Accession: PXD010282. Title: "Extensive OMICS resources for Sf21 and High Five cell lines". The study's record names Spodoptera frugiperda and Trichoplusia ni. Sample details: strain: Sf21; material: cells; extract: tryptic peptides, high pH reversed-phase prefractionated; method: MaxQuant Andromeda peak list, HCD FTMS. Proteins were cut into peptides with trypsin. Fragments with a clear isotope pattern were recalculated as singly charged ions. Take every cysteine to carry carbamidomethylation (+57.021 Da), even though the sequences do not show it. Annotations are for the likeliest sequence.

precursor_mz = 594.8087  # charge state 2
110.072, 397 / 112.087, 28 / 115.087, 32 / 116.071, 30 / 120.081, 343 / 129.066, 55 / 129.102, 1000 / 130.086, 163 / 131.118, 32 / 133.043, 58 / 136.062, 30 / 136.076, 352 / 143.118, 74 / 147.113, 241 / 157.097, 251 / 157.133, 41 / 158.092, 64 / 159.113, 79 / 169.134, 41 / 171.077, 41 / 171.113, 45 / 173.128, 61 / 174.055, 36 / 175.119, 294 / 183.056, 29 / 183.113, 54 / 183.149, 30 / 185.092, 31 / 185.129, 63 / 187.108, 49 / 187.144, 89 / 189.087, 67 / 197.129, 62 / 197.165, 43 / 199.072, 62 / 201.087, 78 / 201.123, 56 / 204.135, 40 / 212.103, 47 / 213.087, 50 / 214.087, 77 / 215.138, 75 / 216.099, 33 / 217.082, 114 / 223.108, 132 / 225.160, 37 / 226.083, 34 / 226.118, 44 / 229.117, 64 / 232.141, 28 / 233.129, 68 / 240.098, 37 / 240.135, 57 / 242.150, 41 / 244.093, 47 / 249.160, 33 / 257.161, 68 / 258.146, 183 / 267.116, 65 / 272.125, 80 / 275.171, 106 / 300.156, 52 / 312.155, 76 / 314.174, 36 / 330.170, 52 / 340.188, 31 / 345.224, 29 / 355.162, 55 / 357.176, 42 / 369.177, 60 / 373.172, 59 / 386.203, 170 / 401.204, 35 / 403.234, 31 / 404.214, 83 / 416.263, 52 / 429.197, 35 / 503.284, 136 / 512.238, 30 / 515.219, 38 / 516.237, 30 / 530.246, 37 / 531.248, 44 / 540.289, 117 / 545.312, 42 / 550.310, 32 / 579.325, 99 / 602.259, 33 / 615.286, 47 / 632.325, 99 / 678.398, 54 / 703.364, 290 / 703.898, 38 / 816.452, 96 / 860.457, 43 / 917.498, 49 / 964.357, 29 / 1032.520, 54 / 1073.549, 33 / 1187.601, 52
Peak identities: y1 = 147.113; y2 = 275.171; y3 = 404.214; y4 = 503.284; y5 = 632.325; y6 = 703.364; y7 = 816.452; y8 = 917.498; y9 = 1032.520; b2 = 157.097; b3 = 272.125; b4 = 373.172; y1-NH3 = 130.086; y2-H2O = 257.161; y2-NH3 = 258.146; y3-H2O = 386.203; b4-H2O = 355.162; a2 = 129.102; int AEV = 300.156; int LAE = 314.174; int VEQ = 357.176; int DTLA = 401.204; int AEVE = 429.197
Shortlist:
- GVDTLAEVEQK	near certain
Molecular formula: C50H85N13O20; Theoretical neutral mass: 1187.6034 Da; Precursor error: -0.4 ppm; Bonds covered: 9 of 10; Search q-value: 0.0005; Observed mass: 1187.603 Da